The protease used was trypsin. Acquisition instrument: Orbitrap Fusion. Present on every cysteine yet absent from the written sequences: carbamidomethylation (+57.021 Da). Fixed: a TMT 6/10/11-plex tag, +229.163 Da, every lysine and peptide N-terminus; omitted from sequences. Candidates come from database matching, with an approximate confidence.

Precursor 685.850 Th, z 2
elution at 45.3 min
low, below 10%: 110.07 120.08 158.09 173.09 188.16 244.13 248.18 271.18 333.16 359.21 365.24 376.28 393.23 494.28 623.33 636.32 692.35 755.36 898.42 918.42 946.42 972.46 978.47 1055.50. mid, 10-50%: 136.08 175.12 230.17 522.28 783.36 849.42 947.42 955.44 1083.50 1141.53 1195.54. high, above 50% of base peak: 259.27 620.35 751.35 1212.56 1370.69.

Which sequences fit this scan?
YENDFGQIR
Assignment confidence: very strong
Alternative assignments: none found

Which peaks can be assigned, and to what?
p 1370.69; b(4) 751.35; y(5) 620.35; whole tag 230.17; Imm-Y 136.08; b(6) 955.44; y(1) 175.12; b(7) 1083.50; b(2) 522.28; y(7) 849.42; y(8) 978.47; Imm-F 120.08; a(7) 1055.50; b(5) 898.42; b(1) 393.23; b(3) 636.32; a(1) 365.24; a(2) 494.28; y(2)-NH3 271.18; y(1)-NH3 158.09; FGQ internal 333.16

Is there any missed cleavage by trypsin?
The peptide contains none.

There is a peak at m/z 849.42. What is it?
The peak at m/z 849.42 is y(7): the last 7 residues (NDFGQIR), charge 1+.

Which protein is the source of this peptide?
UvrABC system protein A (uvrA, O34863), residues 360 to 368.

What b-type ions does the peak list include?
b1, b2, b3, b4, b5, b6 and b7.